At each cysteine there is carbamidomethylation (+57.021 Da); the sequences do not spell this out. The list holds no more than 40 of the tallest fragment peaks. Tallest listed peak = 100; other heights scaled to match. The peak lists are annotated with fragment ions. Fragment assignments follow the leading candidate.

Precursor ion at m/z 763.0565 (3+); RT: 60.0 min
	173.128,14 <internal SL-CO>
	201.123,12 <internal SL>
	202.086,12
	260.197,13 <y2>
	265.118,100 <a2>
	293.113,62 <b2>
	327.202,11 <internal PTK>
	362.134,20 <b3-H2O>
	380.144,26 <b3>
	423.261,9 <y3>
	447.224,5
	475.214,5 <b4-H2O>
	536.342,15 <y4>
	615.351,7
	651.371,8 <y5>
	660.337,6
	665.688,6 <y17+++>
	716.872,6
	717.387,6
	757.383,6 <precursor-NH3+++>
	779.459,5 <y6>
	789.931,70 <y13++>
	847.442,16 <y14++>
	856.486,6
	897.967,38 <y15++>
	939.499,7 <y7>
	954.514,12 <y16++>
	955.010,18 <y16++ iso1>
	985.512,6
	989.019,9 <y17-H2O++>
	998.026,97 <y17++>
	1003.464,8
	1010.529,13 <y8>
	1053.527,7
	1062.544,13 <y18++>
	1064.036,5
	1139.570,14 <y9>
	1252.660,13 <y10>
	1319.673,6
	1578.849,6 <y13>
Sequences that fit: {"YESLTDPTKLEACKDLYIK": "99%"}
Modified residues: only the fixed ones
Backbone bonds with an ion: 15 of 18
Source protein: Heat shock protein 83 (A0A7M7GKI1)
Location: 60-78
Neutral mass: 2286.148 Da
Order taken from the database: P7-K9, I18-K19

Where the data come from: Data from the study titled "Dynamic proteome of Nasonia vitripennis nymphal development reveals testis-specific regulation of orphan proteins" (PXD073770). In terms of species, the sample is from Nasonia vitripennis. Digestion enzyme: trypsin. Acquisition was done on Q Exactive HF.